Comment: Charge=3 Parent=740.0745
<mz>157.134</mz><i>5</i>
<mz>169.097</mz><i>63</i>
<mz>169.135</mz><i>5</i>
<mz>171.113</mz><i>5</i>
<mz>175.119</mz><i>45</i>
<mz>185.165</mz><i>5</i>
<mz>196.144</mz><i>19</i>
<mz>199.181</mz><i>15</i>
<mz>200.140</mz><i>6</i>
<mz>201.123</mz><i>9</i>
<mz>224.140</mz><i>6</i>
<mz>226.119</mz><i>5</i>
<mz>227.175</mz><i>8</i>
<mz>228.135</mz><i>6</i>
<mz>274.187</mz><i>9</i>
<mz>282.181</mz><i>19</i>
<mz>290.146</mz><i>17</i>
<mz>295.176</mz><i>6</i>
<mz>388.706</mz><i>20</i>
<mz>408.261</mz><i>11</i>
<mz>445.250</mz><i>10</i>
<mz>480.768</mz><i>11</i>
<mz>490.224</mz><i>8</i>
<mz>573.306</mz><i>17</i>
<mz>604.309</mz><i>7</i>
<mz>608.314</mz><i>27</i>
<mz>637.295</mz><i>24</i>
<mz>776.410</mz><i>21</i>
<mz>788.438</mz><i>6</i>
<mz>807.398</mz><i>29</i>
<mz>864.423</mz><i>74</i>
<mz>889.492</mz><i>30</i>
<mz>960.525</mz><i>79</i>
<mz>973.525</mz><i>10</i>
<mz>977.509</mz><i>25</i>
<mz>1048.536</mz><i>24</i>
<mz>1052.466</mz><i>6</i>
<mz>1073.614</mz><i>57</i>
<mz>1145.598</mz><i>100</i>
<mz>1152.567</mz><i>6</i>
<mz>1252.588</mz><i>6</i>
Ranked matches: {"ALTHGQPALALPALGGLFAEDR": "99%"}
Molecular formula: C100H160N28O29
Calculated mass: 2217.1906 Da
Precursor error: +5.0 ppm
Bond coverage: 13 of 21
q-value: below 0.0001
Protein: site-specific DNA-methyltransferase (adenine-specific) (Pden_1525, A1B281)
Residues: 343-364
Species: Paracoccus denitrificans
Precursor neutral mass: 2217.202 Da
Residues whose order the peaks leave open: A1-Q6, P7-A8, G16-L17, A19-E20
Peak annotations:
157.134 → a2
169.097 → internal PA
171.113 → internal LG
175.119 → y1
226.119 → internal QP
228.135 → internal LGG
282.181 → internal PAL
290.146 → y2
388.706 → b8++
445.250 → b9++
480.768 → b10++
490.224 → y4
573.306 → y11++
608.314 → b6
637.295 → y5
776.410 → b8
807.398 → y7
864.423 → y8
889.492 → b9
960.525 → b10
977.509 → y9
1048.536 → y10
1073.614 → b11
1145.598 → y11

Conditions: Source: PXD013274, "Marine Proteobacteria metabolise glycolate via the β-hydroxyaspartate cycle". Organism: Paracoccus denitrificans PD1222. The proteins were cleaved with trypsin. Instrument for these spectra: Q Exactive.